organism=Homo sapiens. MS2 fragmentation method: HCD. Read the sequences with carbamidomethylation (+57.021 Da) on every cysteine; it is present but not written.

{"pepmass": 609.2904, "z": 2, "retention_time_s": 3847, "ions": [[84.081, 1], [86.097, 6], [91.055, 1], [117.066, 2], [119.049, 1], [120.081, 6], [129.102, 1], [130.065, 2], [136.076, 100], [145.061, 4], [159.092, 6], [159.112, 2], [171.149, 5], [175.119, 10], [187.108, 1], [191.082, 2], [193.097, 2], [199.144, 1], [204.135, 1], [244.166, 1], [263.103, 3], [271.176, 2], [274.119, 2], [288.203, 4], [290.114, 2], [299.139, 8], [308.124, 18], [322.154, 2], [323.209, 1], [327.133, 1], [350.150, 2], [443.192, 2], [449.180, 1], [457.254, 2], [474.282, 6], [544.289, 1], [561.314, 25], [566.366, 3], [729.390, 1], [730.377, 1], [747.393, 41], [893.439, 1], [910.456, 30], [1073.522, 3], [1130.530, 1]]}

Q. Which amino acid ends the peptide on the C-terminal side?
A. The residue is arginine (R).

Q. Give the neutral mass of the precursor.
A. Using (m/z − 1.00728) × 2, the mass is 1216.566 Da.

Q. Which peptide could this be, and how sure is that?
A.
1. SGYYWSWIR: high

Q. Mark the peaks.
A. L/I immonium (86.097) | a2 (117.066) | Y immonium (136.076) | b2 (145.061) | W immonium (159.092) | y1 (175.119) | y2-NH3 (271.176) | int(WS) (274.119) | y2 (288.203) | b3-H2O (290.114) | int(YY-CO) (299.139) | b3 (308.124) | int(YW-CO) (322.154) | int(YY) (327.133) | int(YW) (350.150) | y3-NH3 (457.254) | y3 (474.282) | y4-NH3 (544.289) | y4 (561.314) | y5-H2O (729.390) | y5 (747.393) | y6 (910.456) | y7 (1073.522)

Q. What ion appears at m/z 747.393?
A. m/z 747.393 represents y5, namely the last 5 residues (WSWIR), charge 1+.

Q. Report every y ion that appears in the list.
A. y1, y2, y3, y4, y5, y6 and y7.